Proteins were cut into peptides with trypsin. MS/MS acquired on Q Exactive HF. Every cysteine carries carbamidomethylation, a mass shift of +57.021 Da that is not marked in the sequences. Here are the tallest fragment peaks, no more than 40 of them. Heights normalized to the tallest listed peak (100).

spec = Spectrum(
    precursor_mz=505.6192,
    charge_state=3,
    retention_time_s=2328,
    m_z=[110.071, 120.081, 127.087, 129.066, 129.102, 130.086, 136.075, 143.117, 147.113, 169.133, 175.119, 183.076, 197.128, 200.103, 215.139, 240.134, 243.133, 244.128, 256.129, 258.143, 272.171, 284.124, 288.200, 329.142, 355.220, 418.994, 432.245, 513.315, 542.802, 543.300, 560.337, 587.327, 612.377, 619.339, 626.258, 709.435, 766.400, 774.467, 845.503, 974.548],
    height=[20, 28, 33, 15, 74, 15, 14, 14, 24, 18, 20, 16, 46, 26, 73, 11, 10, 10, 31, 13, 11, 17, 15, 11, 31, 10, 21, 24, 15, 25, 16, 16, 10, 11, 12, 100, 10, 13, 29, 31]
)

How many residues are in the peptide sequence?
Its length is 14 residues.

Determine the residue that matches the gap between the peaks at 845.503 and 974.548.
A gap of 129.045 fits glutamate (E), residue mass 129.043.

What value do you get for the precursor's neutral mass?
1513.836 Da [(m/z − 1.00728) × 3].

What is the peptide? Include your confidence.
EIVAQEATLKGVEK
How sure: secure, 99%
Lower-ranked matches: none

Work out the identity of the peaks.
147.11 y1, 432.25 y4, 560.34 y5, 774.47 y7, 845.50 y8, 974.55 y9, 587.33 y11++, 243.13 b2, 129.10 y1-H2O, 130.09 y1-NH3, 258.14 y2-H2O, 542.80 y10-H2O++, 543.30 y10-NH3++, 215.14 a2, 329.14 internal AQE

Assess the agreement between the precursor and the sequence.
+0.4 ppm, based on a calculated m/z of 505.6190.